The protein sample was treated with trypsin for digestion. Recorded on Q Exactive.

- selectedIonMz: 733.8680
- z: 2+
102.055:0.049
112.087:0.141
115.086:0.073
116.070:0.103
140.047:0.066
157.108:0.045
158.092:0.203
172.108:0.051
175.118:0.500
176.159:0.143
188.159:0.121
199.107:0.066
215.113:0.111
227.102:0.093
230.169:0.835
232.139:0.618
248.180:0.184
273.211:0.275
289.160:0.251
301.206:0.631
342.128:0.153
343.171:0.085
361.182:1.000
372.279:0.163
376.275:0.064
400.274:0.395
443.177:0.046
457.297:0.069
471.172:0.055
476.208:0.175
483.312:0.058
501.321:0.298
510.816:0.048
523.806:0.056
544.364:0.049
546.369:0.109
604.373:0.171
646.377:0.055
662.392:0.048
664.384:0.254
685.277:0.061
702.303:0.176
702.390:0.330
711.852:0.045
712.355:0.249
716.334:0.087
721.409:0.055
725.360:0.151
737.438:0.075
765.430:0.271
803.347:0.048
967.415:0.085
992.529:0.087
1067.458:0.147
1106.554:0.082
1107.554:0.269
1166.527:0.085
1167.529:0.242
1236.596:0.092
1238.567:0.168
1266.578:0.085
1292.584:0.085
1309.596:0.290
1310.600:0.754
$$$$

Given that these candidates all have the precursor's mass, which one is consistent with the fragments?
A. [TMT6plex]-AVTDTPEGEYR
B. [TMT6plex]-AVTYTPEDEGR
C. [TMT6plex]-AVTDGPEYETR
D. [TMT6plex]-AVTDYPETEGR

Option B. The counts of b and y ions that match are 6 for A, 14 for B, 6 for C and 9 for D.

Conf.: 0.99
Assignments: 175.118 = y_1 +R, 232.139 = y_2 +G, 361.182 = y_3 +E, 476.208 = y_4 +D, 702.303 = y_6 +PE, 803.347 = y_7 +T, 1067.458 = y_9 +TY, 1166.527 = y_10 +V, 301.206 = b_1 +[TMT6plex]-A, 400.274 = b_2 +V, 501.321 = b_3 +T, 664.384 = b_4 +Y, 765.430 = b_5 +T, 1106.554 = b_8 +PED, 157.108 = y_1-H2O, 158.092 = y_1-NH3, 215.113 = y_2-NH3, 343.171 = y_3-H2O, 685.277 = y_6-NH3, 483.312 = b_3-H2O, 646.377 = b_4-H2O, 273.211 = a_1, 372.279 = a_2, 737.438 = a_5, 725.360 = precursor-NH3²⁺, 199.107 = int(TP), 227.102 = int(PE), 342.128 = int(PED), 443.177 = int(TPED), 471.172 = int(PEDE), 102.055 = immonium E, 112.087 = immonium R-NH3, 230.169 = cleaved tag